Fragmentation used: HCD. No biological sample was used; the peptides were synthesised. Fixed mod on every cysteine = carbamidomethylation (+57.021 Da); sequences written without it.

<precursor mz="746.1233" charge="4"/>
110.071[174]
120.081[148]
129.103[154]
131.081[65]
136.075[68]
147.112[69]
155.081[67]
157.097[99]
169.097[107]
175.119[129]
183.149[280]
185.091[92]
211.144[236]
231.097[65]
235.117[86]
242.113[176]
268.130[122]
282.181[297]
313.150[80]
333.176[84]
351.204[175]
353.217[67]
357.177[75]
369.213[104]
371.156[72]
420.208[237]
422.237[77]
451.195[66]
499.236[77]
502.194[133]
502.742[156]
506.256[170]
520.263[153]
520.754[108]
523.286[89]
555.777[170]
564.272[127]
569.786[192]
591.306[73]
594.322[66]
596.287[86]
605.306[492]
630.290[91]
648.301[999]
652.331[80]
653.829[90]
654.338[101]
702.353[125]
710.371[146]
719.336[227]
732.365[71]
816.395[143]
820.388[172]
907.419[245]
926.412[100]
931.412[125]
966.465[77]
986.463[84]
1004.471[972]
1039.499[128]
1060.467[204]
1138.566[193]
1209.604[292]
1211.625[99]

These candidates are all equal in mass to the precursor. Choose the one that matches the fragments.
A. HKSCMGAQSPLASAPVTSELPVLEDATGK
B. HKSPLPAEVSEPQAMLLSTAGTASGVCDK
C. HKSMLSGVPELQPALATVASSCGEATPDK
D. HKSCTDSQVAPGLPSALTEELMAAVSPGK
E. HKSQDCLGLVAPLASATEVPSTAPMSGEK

E
In terms of matched b and y ions, the counts are 1 for A, 1 for B, 2 for C, 1 for D and 17 for E.

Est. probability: 99%
What each peak is: 648.301 = y6+, 1004.471 = y10+, 605.306 = b11++, 282.181 = internal APL, 1209.604 = b11+, 183.149 = internal PL-CO, 907.419 = y9+, 420.208 = y4+, 211.144 = internal PL, 719.336 = y7+, 1138.566 = b10+, 569.786 = b10++, 110.071 = imm. H, 820.388 = y8+, 502.742 = y10++, 129.103 = y1-H2O+, 710.371 = b13++, 502.194 = internal PMSGE, 1039.499 = b9+, 169.097 = internal AP, 369.213 = internal PLAS, 926.412 = b8+, 157.097 = internal PS-CO, 185.091 = internal PS, 630.290 = y6-H2O+, 653.829 = b12++, 333.176 = y3+, 986.463 = y10-H2O+, 357.177 = internal PSTA, 147.112 = y1+, 353.217 = internal APLA, 231.097 = internal TE